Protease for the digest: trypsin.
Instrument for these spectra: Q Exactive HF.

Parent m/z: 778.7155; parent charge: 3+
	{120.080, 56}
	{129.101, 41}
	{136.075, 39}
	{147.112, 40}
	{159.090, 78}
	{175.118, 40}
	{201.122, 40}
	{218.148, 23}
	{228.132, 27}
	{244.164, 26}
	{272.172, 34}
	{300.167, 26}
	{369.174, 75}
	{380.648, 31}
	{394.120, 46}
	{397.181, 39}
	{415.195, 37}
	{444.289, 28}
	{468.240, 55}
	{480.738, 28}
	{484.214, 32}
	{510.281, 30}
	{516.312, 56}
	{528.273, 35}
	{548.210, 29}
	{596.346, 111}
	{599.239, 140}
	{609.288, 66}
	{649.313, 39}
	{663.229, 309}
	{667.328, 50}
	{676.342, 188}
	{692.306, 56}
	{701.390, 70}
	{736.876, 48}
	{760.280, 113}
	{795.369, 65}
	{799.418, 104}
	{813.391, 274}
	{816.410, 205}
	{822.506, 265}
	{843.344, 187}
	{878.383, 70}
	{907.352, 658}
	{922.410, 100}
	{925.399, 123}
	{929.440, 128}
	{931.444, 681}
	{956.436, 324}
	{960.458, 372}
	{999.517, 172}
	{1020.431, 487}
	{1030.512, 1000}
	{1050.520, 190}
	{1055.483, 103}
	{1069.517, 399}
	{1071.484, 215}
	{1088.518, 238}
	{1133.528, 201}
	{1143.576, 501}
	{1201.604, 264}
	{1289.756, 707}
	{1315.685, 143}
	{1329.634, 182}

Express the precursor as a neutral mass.
The expression (m/z − 1.00728) × 3 evaluates to 2333.125 Da.

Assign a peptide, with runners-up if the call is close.
1) RM(ox)EDDPFIIIQFHC(cam)QQLK [0.99]

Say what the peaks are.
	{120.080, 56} [imm. F]
	{129.101, 41} [y1-H2O]
	{136.075, 39} [?]
	{147.112, 40} [y1]
	{159.090, 78} [?]
	{175.118, 40} [?]
	{201.122, 40} [?]
	{218.148, 23} [?]
	{228.132, 27} [?]
	{244.164, 26} [?]
	{272.172, 34} [?]
	{300.167, 26} [?]
	{369.174, 75} [?]
	{380.648, 31} [b6 2+]
	{394.120, 46} [?]
	{397.181, 39} [?]
	{415.195, 37} [?]
	{444.289, 28} [?]
	{468.240, 55} [?]
	{480.738, 28} [y7 2+]
	{484.214, 32} [b4-CH4SO]
	{510.281, 30} [?]
	{516.312, 56} [y4]
	{528.273, 35} [?]
	{548.210, 29} [b4]
	{596.346, 111} [?]
	{599.239, 140} [b5-CH4SO]
	{609.288, 66} [?]
	{649.313, 39} [?]
	{663.229, 309} [b5]
	{667.328, 50} [?]
	{676.342, 188} [y5]
	{692.306, 56} [?]
	{701.390, 70} [?]
	{736.876, 48} [?]
	{760.280, 113} [b6]
	{795.369, 65} [?]
	{799.418, 104} [?]
	{813.391, 274} [y6]
	{816.410, 205} [?]
	{822.506, 265} [?]
	{843.344, 187} [?]
	{878.383, 70} [?]
	{907.352, 658} [b7]
	{922.410, 100} [?]
	{925.399, 123} [?]
	{929.440, 128} [?]
	{931.444, 681} [?]
	{956.436, 324} [b8-CH4SO]
	{960.458, 372} [y7]
	{999.517, 172} [?]
	{1020.431, 487} [b8]
	{1030.512, 1000} [?]
	{1050.520, 190} [?]
	{1055.483, 103} [?]
	{1069.517, 399} [b9-CH4SO]
	{1071.484, 215} [y8-NH3]
	{1088.518, 238} [y8]
	{1133.528, 201} [b9]
	{1143.576, 501} [?]
	{1201.604, 264} [y9]
	{1289.756, 707} [?]
	{1315.685, 143} [?]
	{1329.634, 182} [?]

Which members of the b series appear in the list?
b4, b5, b6, b7, b8 and b9.

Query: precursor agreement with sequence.
By calculation the m/z is 778.7172, which means an error of -2.1 ppm.

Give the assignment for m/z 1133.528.
The peak at m/z 1133.528 is assigned to b9, which represents the first 9 residues (RMEDDPFII), charge 1+.

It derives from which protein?
Tim44-like domain-containing protein (PPAR00522_LOCUS6551, A0A7S0UX04, Polytomella parva), residues 307 to 324.